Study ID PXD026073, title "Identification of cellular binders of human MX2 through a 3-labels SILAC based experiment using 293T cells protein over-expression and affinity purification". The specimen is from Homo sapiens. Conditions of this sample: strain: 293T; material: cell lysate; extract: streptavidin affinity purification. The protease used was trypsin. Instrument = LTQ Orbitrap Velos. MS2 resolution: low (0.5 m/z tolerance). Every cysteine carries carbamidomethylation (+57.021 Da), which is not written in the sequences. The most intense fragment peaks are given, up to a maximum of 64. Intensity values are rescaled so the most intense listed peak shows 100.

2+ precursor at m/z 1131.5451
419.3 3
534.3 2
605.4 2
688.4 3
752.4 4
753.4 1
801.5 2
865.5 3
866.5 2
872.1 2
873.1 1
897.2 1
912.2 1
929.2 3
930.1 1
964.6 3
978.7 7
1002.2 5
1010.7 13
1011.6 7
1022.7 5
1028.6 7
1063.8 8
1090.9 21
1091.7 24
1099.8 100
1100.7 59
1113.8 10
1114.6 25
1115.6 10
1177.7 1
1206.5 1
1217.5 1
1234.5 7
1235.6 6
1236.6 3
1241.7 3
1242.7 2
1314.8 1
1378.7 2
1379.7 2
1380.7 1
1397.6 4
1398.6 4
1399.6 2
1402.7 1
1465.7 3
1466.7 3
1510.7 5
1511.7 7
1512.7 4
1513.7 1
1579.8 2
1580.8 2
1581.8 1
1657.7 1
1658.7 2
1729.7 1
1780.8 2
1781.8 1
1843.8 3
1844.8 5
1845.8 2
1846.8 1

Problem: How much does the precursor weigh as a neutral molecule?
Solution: In daltons, 2261.076, from (m/z − 1.00728) × 2.

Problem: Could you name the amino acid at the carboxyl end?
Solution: K, that is, lysine.

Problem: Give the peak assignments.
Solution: [(419.3, "y3 +K(+8)QK(+8)"), (534.3, "y4 +D"), (605.4, "y5 +A"), (752.4, "y6 +M(ox)"), (865.5, "y7 +I"), (1028.6, "y8 +Y"), (1241.7, "y10 +NV"), (1378.7, "y11 +H"), (1465.7, "y12 +S"), (1579.8, "y13 +N"), (929.2, "y15^2 +NY"), (1010.7, "y16^2 +Y"), (1234.5, "b10"), (1397.6, "b11 +Y"), (1510.7, "b12 +I"), (1843.8, "b15 +M(ox)AD"), (753.4, "y6 isotope"), (1235.6, "b10 isotope"), (1242.7, "y10 isotope"), (1398.6, "b11 isotope"), (1466.7, "y12 isotope"), (1580.8, "y13 isotope")]

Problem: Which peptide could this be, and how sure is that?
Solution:
1. LEYNYNSHNVYIM(ox)ADK(+8)QK(+8) | 99%

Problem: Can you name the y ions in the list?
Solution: y3, y4, y5, y6, y7, y8, y10, y11, y12, y13, y15 and y16.